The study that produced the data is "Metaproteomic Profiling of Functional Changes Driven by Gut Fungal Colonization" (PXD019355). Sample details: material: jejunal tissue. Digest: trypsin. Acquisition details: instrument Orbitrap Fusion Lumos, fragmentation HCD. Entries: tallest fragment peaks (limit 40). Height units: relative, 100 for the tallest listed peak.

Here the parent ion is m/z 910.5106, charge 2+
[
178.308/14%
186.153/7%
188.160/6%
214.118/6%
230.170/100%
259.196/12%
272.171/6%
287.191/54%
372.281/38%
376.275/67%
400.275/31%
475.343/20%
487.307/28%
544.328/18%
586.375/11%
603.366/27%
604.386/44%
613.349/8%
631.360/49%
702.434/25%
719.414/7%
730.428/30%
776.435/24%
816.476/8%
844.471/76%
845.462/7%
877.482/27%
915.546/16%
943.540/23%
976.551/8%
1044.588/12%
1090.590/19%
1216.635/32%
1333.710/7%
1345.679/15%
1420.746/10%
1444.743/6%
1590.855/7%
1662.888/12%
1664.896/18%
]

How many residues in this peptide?
14 residues.

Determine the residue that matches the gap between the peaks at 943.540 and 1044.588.
Gap 101.048: threonine (T), residue mass 101.048.

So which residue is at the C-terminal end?
Lysine, written K.

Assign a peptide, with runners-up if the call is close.
[TMT6plex]-GISGSVNVTGDEVK[TMT6plex]
ID confidence: confident, 99%
Other candidates: none

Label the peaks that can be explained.
  230.170 whole tag
  844.471 b7
  376.275 y1
  287.191 b1
  631.360 b5
  604.386 y3
  372.281 a2
  1216.635 b11
  400.275 b2
  730.428 b6
  487.307 b3
  603.366 a5
  877.482 y6
  702.434 a6
  776.435 y5
  943.540 b8
  475.343 y2
  1090.590 y8
  544.328 b4
  915.546 a8
  1345.679 b12
  1044.588 b9
  259.196 a1
  586.375 y3-H2O
  1420.746 y12
  816.476 a7
  976.551 y7
  613.349 b5-H2O
  1333.710 y11
  719.414 y4
  1444.743 b13
  214.118 internal VN

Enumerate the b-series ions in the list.
b1, b2, b3, b4, b5, b6, b7, b8, b9, b11, b12 and b13.

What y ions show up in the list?
y1, y2, y3, y4, y5, y6, y7, y8, y11 and y12.